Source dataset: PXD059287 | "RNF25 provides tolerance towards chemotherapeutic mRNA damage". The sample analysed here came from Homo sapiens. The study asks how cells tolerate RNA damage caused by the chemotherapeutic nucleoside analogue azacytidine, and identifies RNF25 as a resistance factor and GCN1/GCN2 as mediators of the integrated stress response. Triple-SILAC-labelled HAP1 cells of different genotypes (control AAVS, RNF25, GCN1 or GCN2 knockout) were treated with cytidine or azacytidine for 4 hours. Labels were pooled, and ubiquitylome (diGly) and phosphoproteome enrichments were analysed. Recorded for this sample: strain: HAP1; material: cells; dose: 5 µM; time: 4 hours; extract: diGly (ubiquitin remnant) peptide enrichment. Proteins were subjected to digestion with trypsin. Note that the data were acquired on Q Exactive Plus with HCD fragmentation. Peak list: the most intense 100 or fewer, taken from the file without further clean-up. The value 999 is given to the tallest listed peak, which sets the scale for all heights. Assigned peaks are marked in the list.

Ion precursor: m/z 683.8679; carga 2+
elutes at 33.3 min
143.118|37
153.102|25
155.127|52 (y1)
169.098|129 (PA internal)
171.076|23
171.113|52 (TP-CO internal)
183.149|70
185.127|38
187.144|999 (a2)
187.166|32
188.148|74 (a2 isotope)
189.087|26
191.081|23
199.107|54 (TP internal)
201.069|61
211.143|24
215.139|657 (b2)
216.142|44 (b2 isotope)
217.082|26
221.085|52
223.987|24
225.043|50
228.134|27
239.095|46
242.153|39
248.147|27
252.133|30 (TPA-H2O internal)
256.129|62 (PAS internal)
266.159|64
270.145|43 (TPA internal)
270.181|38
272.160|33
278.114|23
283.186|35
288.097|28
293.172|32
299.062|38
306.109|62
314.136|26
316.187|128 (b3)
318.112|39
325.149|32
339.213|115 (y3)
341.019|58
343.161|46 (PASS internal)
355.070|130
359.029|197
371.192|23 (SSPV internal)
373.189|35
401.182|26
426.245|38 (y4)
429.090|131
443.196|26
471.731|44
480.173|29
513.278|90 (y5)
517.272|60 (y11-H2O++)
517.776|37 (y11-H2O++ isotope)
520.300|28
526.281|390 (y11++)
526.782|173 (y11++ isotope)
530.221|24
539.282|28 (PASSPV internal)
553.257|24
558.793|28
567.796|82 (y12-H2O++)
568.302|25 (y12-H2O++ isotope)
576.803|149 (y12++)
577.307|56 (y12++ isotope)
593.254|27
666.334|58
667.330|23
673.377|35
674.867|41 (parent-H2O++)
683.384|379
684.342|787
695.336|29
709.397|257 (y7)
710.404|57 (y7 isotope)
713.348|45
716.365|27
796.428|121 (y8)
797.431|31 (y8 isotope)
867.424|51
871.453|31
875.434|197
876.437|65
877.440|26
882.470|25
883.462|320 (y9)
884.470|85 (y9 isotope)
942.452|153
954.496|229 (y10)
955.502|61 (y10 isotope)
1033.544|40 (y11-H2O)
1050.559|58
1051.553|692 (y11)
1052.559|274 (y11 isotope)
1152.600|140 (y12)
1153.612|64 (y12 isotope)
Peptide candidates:
#1 TLTPASSPVSSPSK(+8.01) (prob. 99%)
PTMs: a heavy SILAC label on K14
Elemental formula: C52[13C]6H99N13[15N]2O22
Monoisotopic mass: 1365.7231 Da
Share of listed intensity explained: 61%
Bonds covered: 10 of 13
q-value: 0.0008
From protein: Fizzy-related protein homolog (FZR1, Q9UM11)
Protein's organism: Homo sapiens
Measured neutral mass: 1365.721 Da